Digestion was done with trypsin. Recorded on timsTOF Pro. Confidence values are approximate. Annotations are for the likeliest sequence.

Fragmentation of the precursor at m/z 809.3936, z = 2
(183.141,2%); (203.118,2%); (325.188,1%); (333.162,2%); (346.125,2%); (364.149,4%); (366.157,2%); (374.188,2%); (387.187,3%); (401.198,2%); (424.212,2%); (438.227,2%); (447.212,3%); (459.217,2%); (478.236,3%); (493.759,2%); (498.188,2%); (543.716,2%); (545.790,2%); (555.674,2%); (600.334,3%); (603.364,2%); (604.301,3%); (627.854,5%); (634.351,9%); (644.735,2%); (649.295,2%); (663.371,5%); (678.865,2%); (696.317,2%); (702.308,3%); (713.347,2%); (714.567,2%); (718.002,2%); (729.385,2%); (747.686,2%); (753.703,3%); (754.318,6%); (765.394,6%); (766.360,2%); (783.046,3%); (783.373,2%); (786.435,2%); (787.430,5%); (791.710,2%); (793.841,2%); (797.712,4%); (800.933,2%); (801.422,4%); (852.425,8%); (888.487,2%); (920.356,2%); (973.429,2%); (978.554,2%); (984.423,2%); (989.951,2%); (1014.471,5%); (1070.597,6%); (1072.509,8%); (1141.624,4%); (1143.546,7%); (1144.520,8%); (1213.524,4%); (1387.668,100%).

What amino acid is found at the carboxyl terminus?
Lysine, written K.

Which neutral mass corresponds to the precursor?
(m/z − 1.00728) × 2 = 1616.773 Da.

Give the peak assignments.
203.118 a2, 325.188 int(PVQ), 634.351 y5, 765.394 y6, 766.360 b7, 852.425 y7, 984.423 b9, 1072.509 y9, 1143.546 y10, 1387.668 y12

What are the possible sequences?
MVPFAGYSMPVQYK, very high, 99%

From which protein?
aminomethyltransferase (gcvT, A0A0H3CD57), residues 27 to 40.

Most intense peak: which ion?
The identity of the m/z 1387.668 peak is y12: the last 12 residues (PFAGYSMPVQYK), charge 1+.

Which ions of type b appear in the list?
b7 and b9.

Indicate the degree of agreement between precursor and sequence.
Calculation gives m/z 809.3938, hence an error of -0.3 ppm.